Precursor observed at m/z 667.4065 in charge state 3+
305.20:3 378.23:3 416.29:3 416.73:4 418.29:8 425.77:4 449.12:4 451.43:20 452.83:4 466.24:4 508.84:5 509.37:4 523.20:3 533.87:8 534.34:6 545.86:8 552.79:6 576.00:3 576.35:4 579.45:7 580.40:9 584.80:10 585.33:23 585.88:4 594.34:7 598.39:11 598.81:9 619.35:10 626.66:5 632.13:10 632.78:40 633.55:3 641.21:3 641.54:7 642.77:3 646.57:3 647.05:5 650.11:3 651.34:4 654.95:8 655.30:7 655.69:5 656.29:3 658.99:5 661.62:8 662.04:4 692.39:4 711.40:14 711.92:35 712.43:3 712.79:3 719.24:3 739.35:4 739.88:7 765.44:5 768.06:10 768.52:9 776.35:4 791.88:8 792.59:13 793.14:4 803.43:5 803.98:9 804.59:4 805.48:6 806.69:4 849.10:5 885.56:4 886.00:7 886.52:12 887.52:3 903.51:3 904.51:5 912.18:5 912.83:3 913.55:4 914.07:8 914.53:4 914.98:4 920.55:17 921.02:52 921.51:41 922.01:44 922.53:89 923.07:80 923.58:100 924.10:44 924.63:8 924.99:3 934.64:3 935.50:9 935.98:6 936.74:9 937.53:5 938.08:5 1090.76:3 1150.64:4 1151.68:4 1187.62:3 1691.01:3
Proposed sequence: [TMTpro]-IK[TMTpro]SEELLLAYGR
ID confidence: 0.90
Molecular formula: C79[13C]14H156N18[15N]4O25
Cleavages seen: 9 of 11
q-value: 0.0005
From protein: Valine dehydrogenase (KY5_3884, A0A291QB91)
Position in protein: 98-109
Fragment annotation: 418.29 b(1) | 466.24 y(4) | 576.00 y(10)^2 | 579.45 y(5) | 598.39 b(5)^2 | 654.95 b(6)^2 | 661.62 precursor-18^3 | 692.39 y(6) | 711.92 b(7)^2 | 768.06 b(8)^2 | 791.88 y(11)^2 | 803.98 b(9)^2 | 805.48 y(7) | 913.55 b(11)^2 | 920.55 b(3)-17 | 934.64 y(8) | 1150.64 y(10)

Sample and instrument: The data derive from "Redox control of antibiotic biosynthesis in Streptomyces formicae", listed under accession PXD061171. Taxonomy: Streptomyces formicae. Sample conditions: material: whole-cell biomass; medium: SFM agar; time: 5 days growth. The proteins underwent trypsin digestion. Mass spectrometer Orbitrap Eclipse, fragmentation CID. Fragment masses are of low resolution, good to about 0.5 m/z.